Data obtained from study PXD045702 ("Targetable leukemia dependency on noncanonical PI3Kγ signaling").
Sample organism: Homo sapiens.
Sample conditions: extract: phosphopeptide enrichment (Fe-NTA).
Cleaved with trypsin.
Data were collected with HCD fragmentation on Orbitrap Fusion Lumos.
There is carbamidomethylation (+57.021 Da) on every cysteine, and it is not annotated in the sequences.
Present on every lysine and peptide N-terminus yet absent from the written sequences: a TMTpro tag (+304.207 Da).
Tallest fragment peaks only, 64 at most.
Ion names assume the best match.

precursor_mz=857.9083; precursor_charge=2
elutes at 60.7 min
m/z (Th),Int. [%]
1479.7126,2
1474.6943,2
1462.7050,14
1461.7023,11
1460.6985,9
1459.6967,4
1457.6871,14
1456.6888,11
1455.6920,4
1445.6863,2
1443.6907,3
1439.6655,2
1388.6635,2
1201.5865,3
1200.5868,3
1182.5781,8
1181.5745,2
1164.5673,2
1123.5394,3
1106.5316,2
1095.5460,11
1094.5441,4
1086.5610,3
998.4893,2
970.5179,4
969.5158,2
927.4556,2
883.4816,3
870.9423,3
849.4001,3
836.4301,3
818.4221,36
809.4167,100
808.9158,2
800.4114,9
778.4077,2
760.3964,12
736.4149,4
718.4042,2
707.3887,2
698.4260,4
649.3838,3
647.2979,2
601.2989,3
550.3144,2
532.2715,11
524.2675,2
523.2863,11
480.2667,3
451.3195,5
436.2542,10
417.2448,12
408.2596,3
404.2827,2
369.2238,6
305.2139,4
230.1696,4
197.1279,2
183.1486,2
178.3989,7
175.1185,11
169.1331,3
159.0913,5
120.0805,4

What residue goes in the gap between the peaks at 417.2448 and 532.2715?
Observed difference: 115.0267. Matching residue: aspartate (D). Residue mass: 115.0269.

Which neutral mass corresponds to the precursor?
A neutral mass of 1713.802 Da follows from (m/z − 1.00728) × 2.

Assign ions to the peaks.
| m/z | ion |
|---|---|
| 175.1185 | y1 |
| 305.2139 | cleaved tag |
| 408.2596 | a1 |
| 417.2448 | y3 |
| 436.2542 | b1 |
| 523.2863 | b2 |
| 532.2715 | y4 |
| 647.2979 | y5 |
| 808.9158 | precursor-H3PO4(2+) |
| 1094.5441 | y10-H3PO4 |
| 1181.5745 | y11-H3PO4 |
| 1200.5868 | b9-H3PO4 |
| 1201.5865 | b9-H3PO4 isotope |

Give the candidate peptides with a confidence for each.
MSPAS(ph)PIDDIER
Reliability: 99%

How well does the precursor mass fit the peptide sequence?
Referenced to the computed m/z of 857.9057, the error is +3.0 ppm.

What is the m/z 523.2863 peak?
The peak at m/z 523.2863 belongs to b2, i.e. the first 2 residues (MS), charge 1+.